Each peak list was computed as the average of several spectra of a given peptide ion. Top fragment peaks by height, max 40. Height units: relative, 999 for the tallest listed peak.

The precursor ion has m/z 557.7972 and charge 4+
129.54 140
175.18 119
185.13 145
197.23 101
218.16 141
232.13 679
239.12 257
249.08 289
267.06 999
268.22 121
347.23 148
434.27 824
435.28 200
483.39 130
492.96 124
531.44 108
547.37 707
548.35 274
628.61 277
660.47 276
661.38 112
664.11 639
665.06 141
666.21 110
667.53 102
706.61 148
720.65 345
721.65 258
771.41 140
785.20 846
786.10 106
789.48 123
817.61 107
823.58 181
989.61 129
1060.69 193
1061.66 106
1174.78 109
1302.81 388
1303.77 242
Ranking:
1. HEPGTIIVHVGDALEILSN[+0.9840]GR (prob. 0.99)
Share of listed intensity explained: 70%
Order not fixed by the main ion series: H1-E2, P3-H9, V10-D12
Fragment matches: 175.18 y1, 232.13 y2, 239.12 a2, 249.08 b2-H2O, 267.06 b2, 347.23 y3, 434.27 y4, 435.28 y4 isotope, 492.96 b9²⁺, 547.37 y5, 548.35 y5 isotope, 628.61 b12²⁺, 660.47 y6, 661.38 y6 isotope, 664.11 b13²⁺, 720.65 b14²⁺, 771.41 y7-H2O, 785.20 b15²⁺, 789.48 y7

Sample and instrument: Sample organism: Zea mays. The method of fragmentation was HCD. The fragment scans are low resolution (about ±0.5 m/z).